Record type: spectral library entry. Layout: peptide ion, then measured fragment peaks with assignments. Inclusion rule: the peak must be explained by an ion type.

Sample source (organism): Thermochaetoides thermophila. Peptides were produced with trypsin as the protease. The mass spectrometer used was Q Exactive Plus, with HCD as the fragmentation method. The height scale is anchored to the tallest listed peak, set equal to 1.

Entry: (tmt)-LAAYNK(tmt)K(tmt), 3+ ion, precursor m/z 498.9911
[
136.08 0.06 imm. Y
230.17 1.00 tag ion
315.26 0.18 a1
343.25 0.32 b1
376.28 0.33 y1
414.29 0.21 b2
424.29 0.06 y3 2+
485.33 0.18 b3
493.32 0.08 precursor-NH3 3+
505.82 0.13 y4 2+
541.34 0.24 y5 2+
560.35 0.09 b6 2+
576.86 0.82 y6 2+
648.39 0.07 b4
762.44 0.05 b5
]
Conf.: almost certain

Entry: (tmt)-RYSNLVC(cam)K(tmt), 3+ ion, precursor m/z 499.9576
[
230.17 0.36 tag ion
268.66 0.05 y2 2+
367.19 0.06 b4-NH3 2+
375.71 0.16 b4 2+
376.27 0.53 y1
432.25 0.22 b5 2+
481.78 0.21 b6 2+
493.95 0.07 precursor-H2O 3+
494.28 0.10 precursor-NH3 3+
494.62 0.11 precursor-NH3 3+ isotope
536.31 1.00 y2
561.80 0.06 b7 2+
619.34 0.06 b3-NH3
635.37 0.36 y3
733.38 0.31 b4-NH3
750.41 0.13 b4
835.50 0.08 a5
846.47 0.19 b5-NH3
863.49 0.15 b5
934.57 0.05 a6
962.56 0.07 b6
]
Conf.: almost certain

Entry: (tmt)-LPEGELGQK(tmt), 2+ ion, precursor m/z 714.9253
[
230.17 0.88 tag ion
315.26 0.27 a1
343.25 0.54 b1
376.27 0.31 y1
504.33 0.08 y2
561.35 0.13 y3
569.35 0.06 b3
674.44 0.08 y4
706.42 0.10 precursor-NH3 2+
860.50 0.13 y6
1086.60 1.00 y8
]
Conf.: almost certain

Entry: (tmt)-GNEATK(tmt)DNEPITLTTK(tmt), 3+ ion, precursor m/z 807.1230
[
230.17 0.38 tag ion
376.27 0.26 y1
477.32 0.16 y2
530.27 0.10 b3
530.31 0.09 b6 2+
578.37 0.29 y3
587.83 0.60 b7 2+
644.85 0.20 b8 2+
691.45 0.19 y4
709.37 1.00 b9 2+
757.89 0.23 b10 2+
792.50 0.32 y5
801.12 0.31 precursor-H2O 3+
801.45 0.54 precursor-NH3 3+
814.44 0.31 b11 2+
855.96 0.11 b12-H2O 2+
864.96 0.20 b12 2+
905.58 0.08 y6
921.50 0.17 b13 2+
945.55 0.09 y13 2+
972.03 0.07 b14 2+
972.53 0.10 b14 2+ isotope
1002.64 0.66 y7
1245.72 0.22 y9
]
Conf.: almost certain

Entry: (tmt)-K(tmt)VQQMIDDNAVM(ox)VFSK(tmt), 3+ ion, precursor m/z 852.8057
[
230.17 0.68 tag ion
376.27 0.63 y1
463.31 0.34 y2
471.81 0.29 b4 2+
537.33 0.39 b5 2+
593.87 0.28 b6 2+
610.37 0.69 y3
651.39 0.35 b7 2+
708.90 0.65 b8 2+
709.44 0.33 y4
757.41 0.11 b9-NH3 2+
765.92 0.64 b9 2+
792.48 0.62 y5-CH4SO
792.93 0.12 b10-NH3 2+
801.44 1.00 b10 2+
831.48 0.24 precursor-CH4SO 3+
850.97 0.36 b11 2+
856.47 0.24 y5
891.55 0.21 y6-CH4SO
924.49 0.27 b12 2+
]
Conf.: almost certain

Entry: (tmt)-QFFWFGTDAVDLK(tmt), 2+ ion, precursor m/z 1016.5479
[
120.08 0.02 imm. F
159.09 0.04 imm. W
230.17 0.60 tag ion
306.16 0.02 int FW-CO
330.23 0.21 a1
334.15 0.02 int FW
358.23 0.62 b1
376.27 0.37 y1
477.30 0.16 a2
481.22 0.03 int FFW
489.36 1.00 y2
505.30 0.56 b2
604.39 0.34 y3
624.37 0.23 a3
652.36 0.76 b3
703.45 0.13 y4
774.49 0.38 y5
810.45 0.21 a4
838.44 0.55 b4
889.52 0.14 y6
957.51 0.10 a5
985.51 0.31 b5
990.56 0.10 y7
1007.54 0.10 precursor-H2O 2+
1008.04 0.22 precursor-NH3 2+
1029.57 0.03 y8-H2O
1042.53 0.11 b6
1047.59 0.50 y8
1115.58 0.03 a7
1143.58 0.07 b7
1176.64 0.03 y9-H2O
1194.65 0.45 y9
1258.61 0.30 b8
1329.65 0.10 b9
1363.72 0.02 y10-NH3
1380.73 0.28 y10
1428.71 0.10 b10
1527.80 0.13 y11
1543.74 0.25 b11
1656.83 0.04 b12
1674.85 0.10 y12
]
Conf.: almost certain